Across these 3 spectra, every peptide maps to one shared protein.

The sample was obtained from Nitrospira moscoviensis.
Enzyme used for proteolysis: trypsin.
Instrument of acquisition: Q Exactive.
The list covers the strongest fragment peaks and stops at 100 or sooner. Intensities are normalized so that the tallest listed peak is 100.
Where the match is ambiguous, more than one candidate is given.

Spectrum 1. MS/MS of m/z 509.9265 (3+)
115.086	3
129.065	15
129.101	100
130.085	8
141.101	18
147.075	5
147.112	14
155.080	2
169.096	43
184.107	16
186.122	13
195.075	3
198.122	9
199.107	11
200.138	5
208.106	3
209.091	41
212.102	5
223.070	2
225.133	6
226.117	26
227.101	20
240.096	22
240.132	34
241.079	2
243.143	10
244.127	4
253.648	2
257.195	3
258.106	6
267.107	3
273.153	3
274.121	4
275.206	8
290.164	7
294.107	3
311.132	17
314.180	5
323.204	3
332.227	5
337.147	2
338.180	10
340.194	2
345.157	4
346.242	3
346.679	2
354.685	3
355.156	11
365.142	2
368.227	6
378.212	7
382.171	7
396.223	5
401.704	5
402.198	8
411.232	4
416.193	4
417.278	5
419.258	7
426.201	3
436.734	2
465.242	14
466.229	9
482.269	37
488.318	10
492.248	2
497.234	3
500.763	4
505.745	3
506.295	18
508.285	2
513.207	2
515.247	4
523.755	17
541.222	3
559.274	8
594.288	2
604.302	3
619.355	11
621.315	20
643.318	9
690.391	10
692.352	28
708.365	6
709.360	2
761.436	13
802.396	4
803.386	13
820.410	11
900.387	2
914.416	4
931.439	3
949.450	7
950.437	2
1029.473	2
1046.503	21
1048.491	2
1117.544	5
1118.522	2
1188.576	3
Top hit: NKPAAPEQADSSGKK
Certainty: 99%
Ions assigned:
129.10	y1-H2O+
130.09	y1-NH3+
147.11	y1+
225.13	b2-H2O+
226.12	b2-NH3+
240.13	int. PAA
243.14	b2+
253.65	y5++
257.20	y2-H2O+
273.15	int. SGK
275.21	y2+
290.16	b6++
332.23	y3+
337.15	int. PEQ-H2O
340.19	b3+
346.68	y7++
354.69	b7++
355.16	int. PEQ
368.23	int. KPAA
401.70	y8-H2O++
402.20	y8-NH3++
411.23	b4+
419.26	y4+
465.24	b5-NH3+
466.23	y9-H2O++
482.27	b5+
506.30	y5+
515.25	y10-NH3++
523.76	y10++
541.22	int. PEQAD
559.27	y11++
594.29	int. PAAPEQ
621.32	y6+
643.32	y13++
692.35	y7+
708.37	b7+
802.40	y8-H2O+
803.39	y8-NH3+
820.41	y8+
931.44	y9-H2O+
949.45	y9+
1029.47	y10-NH3+
1046.50	y10+
1117.54	y11+
1188.58	y12+

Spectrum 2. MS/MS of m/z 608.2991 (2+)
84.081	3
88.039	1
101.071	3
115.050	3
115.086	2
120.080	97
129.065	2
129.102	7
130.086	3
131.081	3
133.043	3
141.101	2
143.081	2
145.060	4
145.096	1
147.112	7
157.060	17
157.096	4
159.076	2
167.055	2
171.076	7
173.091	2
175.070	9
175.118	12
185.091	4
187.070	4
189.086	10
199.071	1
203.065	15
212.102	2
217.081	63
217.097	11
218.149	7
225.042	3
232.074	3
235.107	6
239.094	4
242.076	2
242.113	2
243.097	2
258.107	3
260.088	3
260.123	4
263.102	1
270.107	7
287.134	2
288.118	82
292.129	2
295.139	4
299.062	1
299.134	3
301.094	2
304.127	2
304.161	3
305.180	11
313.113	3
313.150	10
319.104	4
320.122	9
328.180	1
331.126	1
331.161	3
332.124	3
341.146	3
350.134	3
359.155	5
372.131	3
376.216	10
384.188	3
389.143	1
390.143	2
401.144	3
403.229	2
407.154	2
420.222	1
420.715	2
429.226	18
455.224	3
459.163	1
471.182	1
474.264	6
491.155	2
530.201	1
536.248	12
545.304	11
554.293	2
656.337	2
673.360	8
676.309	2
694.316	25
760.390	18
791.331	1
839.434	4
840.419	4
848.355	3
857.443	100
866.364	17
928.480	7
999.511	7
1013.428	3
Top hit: TDAAPSQAAVER
Certainty: 99%
Ions assigned:
88.04	immonium D
101.07	immonium Q
115.09	int. AA-CO
143.08	int. AA
157.10	int. PS-CO
159.08	int. DA-CO
175.12	y1+
185.09	int. PS
187.07	int. DA
189.09	a2+
199.07	b2-H2O+
217.08	b2+
258.11	int. DAA
260.12	a3+
270.11	b3-H2O+
287.13	y2-NH3+
288.12	b3+
295.14	int. PSQ-H2O
304.16	y2+
313.15	int. PSQ
328.18	y6-H2O++
331.16	a4+
341.15	b4-H2O+
359.16	b4+
384.19	int. APSQ
403.23	y3+
420.22	y8-H2O++
420.72	y8-NH3++
429.23	y8++
455.22	int. PSQAA
474.26	y4+
545.30	y5+
554.29	int. PSQAAV
656.34	y6-NH3+
673.36	y6+
760.39	y7+
839.43	y8-H2O+
840.42	y8-NH3+
857.44	y8+
928.48	y9+
999.51	y10+

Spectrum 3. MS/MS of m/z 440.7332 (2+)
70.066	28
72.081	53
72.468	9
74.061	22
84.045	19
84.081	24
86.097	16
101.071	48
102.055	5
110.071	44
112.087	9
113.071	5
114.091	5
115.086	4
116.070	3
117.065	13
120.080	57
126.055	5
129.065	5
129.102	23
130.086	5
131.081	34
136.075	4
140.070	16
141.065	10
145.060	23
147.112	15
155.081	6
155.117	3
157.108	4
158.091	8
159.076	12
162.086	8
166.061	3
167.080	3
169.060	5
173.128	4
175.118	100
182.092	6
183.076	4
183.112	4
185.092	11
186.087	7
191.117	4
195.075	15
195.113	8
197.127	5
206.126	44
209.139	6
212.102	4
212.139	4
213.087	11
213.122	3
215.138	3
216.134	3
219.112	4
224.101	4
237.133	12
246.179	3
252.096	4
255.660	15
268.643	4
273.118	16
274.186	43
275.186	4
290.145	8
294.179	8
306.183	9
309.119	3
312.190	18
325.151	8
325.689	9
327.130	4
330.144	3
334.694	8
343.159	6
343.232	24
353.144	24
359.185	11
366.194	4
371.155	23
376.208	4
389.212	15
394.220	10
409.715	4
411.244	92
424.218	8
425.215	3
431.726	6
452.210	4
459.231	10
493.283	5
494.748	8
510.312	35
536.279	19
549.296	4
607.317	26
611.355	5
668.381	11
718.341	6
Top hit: (pyro)-QTGTVHVR
Certainty: 99%
Ions assigned:
72.08	immonium V
74.06	immonium T
84.05	a1+
101.07	immonium Q
110.07	immonium H
112.09	immonium R-NH3
131.08	int. TG-CO
141.07	int. TG-H2O
157.11	y1-H2O+
158.09	y1-NH3+
159.08	int. TG
175.12	y1+
185.09	a2+
195.08	b2-H2O+
209.14	int. VH-CO
213.09	b2+
237.13	int. VH
252.10	b3-H2O+
255.66	y4++
274.19	y2+
306.18	y5++
325.69	y6-H2O++
334.69	y6++
343.16	a4+
353.14	b4-H2O+
371.16	b4+
376.21	y7-H2O++
394.22	y3-NH3+
411.24	y3+
431.73	parent-H2O++
452.21	b5-H2O+
493.28	y4-NH3+
510.31	y4+
611.36	y5+
668.38	y6+
Probably co-isolated: SGQAFVDR, charge 2, m/z 440.22; its peaks: b2+ 145.06, b3+ 273.12, y2+ 290.15, y3+ 389.21, y4+ 536.28, y5+ 607.32

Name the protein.
Membrane protein insertase YidC (oxaA, A0A0K2G780).

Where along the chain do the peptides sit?
TDAAPSQAAVER (57-68), QTGTVHVR (278-285), NKPAAPEQADSSGKK (549-563).

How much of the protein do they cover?
The coverage comes to 35 of 563 residues, or 6%.